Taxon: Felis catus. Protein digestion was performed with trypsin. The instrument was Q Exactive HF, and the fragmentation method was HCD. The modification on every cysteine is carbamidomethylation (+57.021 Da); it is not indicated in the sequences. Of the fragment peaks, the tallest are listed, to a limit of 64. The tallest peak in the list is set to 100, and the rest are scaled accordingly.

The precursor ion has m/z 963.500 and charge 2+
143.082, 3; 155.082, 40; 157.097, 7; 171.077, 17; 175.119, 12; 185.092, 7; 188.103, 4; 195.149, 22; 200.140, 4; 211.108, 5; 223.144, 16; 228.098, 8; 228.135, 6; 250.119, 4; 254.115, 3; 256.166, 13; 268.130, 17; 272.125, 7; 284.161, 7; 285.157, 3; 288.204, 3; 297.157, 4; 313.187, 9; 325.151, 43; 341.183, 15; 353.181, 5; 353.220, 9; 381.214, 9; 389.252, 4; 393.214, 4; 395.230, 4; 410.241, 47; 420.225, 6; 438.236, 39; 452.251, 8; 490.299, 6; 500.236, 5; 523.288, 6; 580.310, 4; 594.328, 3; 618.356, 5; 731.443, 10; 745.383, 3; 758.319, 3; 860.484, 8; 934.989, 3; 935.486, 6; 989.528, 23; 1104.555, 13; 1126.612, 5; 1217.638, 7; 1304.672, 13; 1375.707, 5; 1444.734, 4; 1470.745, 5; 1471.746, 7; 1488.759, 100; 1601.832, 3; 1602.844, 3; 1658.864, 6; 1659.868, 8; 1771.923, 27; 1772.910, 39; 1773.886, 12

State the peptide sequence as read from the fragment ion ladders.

The 2+ precursor at m/z 963.500 corresponds to a neutral mass of 1924.985 Da.

y series | from C-terminus | start H2O + H+ (19.018):
y1 175.119: +156.101 = R
y2 288.204: +113.085 = L/I
y3 389.252: +101.048 = T
y4 490.299: +101.047 = T
y5 618.356: +128.057 = Q
y6 731.443: +113.087 = L/I
y7 860.484: +129.041 = E
y8 989.528: +129.044 = E
y9 1104.555: +115.027 = D
y10 1217.638: +113.083 = L/I
y11 1304.672: +87.034 = S
y12 1375.707: +71.035 = A
y13 1488.759: +113.052 = P(+15.99)
y14 1601.832: +113.073 = L/I
y15 1658.864: +57.032 = G
y16 1771.923: +113.059 = P(+15.99)
From the last y ion to the whole peptide (MH+): 154.07 = tentatively G + P, order unknown

b series from the N-terminal end, starting value H+ (1.007):
b2 155.082: +154.075 = tentatively G + P, order unknown
b3 268.130: +113.048 = P(+15.99)
b4 325.151: +57.021 = G
b5 438.236: +113.085 = L/I

What the steps support is {154.075}P(ox)GLP(ox)ASLDEELQTTLR; they leave the rest open. L = Leu or Ile.

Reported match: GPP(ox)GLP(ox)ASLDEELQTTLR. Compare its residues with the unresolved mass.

The gap of 154.075 is GP, calculated 154.074.
Total: 1924.974 Da calculated, 1924.985 Da from the precursor.

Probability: 0.90
Ions assigned:
* 143.082 = int P(ox)G-CO
* 155.082 = b2
* 157.097 = int P(ox)A-CO
* 171.077 = int P(ox)G
* 175.119 = y1
* 185.092 = int P(ox)A
* 211.108 = int PP(ox)
* 250.119 = b3-H2O
* 254.115 = int P(ox)AS-H2O
* 268.130 = b3
* 272.125 = int P(ox)AS
* 284.161 = int P(ox)GL
* 288.204 = y2
* 297.157 = a4
* 325.151 = b4
* 381.214 = int PP(ox)GL
* 389.252 = y3
* 410.241 = a5
* 420.225 = b5-H2O
* 438.236 = b5
* 490.299 = y4
* 500.236 = int EELQ
* 618.356 = y5
* 731.443 = y6
* 860.484 = y7
* 934.989 = y17 2+
* 935.486 = y17 2+ 13C
* 989.528 = y8
* 1104.555 = y9
* 1217.638 = y10
* 1304.672 = y11
* 1375.707 = y12
* 1470.745 = y13-H2O
* 1471.746 = y13-H2O 13C
* 1488.759 = y13
* 1601.832 = y14
* 1602.844 = y14 13C
* 1658.864 = y15
* 1659.868 = y15 13C
* 1771.923 = y16